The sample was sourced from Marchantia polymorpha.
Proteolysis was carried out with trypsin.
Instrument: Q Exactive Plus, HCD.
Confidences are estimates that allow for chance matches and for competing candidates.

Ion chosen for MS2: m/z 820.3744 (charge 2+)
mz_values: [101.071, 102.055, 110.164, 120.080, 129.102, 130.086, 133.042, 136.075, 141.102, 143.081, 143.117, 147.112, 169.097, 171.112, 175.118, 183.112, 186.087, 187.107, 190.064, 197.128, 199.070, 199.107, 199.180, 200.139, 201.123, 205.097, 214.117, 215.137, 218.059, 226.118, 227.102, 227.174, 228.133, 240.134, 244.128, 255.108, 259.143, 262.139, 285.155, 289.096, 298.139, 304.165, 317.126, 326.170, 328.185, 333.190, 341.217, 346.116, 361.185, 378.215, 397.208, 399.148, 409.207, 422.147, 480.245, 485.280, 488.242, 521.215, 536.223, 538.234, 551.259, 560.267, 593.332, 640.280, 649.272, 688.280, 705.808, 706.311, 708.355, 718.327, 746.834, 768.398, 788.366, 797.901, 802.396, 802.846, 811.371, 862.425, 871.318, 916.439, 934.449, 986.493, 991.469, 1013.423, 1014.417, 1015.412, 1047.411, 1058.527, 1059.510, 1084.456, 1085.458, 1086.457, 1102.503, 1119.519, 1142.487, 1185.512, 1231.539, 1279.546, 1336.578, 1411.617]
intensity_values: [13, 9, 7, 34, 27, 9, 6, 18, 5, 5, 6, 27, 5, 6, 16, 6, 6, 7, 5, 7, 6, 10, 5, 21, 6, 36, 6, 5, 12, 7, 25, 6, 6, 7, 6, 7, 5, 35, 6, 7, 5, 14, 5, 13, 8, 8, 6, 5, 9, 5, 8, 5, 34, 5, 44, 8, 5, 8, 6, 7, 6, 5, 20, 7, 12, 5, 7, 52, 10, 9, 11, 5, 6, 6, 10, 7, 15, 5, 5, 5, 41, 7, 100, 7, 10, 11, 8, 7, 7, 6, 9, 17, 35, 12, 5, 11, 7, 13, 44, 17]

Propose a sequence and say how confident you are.
FGVGC[Carbamidomethyl]QGPEDIAFDK
Match confidence: 99%

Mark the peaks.
101.07 Q immonium | 102.06 E immonium | 120.08 F immonium | 129.10 y1-H2O | 130.09 y1-NH3 | 133.04 C(cam) immonium | 147.11 y1 | 186.09 internal-QG | 190.06 internal-GC[Carbamidomethyl]-CO | 199.11 internal-PE-CO | 205.10 b2 | 214.12 internal-GVG | 218.06 internal-GC[Carbamidomethyl] | 227.10 internal-PE | 244.13 y2-H2O | 262.14 y2 | 289.10 internal-C[Carbamidomethyl]Q | 304.17 b3 | 317.13 internal-VGC[Carbamidomethyl] | 333.19 a4 | 346.12 internal-GC[Carbamidomethyl]Q | 361.19 b4 | 399.15 internal-GPED | 409.21 y3 | 480.25 y4 | 521.22 b5 | 551.26 y10-H2O++ | 560.27 y10++ | 593.33 y5 | 640.28 y11++ | 649.27 b6 | 688.28 b7-H2O | 708.36 y6 | 718.33 y13++ | 746.83 y14++ | 811.37 precursor-H2O++ | 916.44 y8-H2O | 934.45 y8 | 991.47 y9 | 1047.41 b10 | 1102.50 y10-NH3 | 1119.52 y10 | 1142.49 b11-H2O | 1231.54 b12 | 1279.55 y11 | 1336.58 y12

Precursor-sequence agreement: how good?
A theoretical m/z of 820.3747 puts the error at -0.3 ppm.

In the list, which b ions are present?
b2, b3, b4, b5, b6, b10 and b12.